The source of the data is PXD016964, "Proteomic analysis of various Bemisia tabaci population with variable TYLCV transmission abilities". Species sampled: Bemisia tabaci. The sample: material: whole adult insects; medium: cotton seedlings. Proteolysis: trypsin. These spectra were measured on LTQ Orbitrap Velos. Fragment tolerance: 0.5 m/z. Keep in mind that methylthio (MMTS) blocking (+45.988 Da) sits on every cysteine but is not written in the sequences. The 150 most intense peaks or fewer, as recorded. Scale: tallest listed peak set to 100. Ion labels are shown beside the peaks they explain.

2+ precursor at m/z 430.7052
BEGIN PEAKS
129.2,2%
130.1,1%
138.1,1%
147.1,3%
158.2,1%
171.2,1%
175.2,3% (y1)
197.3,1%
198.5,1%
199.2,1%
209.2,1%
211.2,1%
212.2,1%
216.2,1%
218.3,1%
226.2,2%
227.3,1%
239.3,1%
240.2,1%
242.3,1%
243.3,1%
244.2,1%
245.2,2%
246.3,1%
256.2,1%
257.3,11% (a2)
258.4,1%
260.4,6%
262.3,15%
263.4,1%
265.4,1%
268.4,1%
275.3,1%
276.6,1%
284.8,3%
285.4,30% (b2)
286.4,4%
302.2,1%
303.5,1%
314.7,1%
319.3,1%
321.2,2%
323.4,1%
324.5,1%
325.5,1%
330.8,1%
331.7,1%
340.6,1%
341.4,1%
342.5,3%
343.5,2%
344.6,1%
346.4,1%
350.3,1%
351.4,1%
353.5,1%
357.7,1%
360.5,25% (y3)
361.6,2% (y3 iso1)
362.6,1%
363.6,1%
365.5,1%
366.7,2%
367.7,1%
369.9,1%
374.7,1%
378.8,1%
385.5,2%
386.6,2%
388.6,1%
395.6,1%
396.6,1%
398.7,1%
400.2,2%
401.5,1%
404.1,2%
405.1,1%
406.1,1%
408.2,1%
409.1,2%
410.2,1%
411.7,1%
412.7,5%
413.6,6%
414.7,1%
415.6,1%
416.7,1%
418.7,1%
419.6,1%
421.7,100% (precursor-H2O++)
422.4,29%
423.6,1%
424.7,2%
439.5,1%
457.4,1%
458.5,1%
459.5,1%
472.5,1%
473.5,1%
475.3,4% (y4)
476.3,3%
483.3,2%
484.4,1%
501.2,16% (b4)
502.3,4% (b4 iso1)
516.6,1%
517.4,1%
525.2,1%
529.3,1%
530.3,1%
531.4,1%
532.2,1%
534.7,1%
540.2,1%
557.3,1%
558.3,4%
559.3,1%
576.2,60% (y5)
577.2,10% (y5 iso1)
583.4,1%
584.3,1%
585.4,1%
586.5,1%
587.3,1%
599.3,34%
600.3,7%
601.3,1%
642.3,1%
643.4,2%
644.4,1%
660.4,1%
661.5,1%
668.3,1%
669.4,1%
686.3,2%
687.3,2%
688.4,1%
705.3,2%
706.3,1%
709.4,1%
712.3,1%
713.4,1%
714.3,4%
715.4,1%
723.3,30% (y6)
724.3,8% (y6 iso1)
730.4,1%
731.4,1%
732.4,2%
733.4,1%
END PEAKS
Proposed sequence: HFTDGQR (prob. 0.99)
Modifications: none
Elemental formula: C36H53N13O12
Mass error: +2.5 ppm
Matched intensity: 56%
Bonds covered: 5 of 6
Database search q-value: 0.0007
Taxon: Bemisia tabaci
Measured neutral mass: 859.396 Da
Order taken from the database: G5-Q6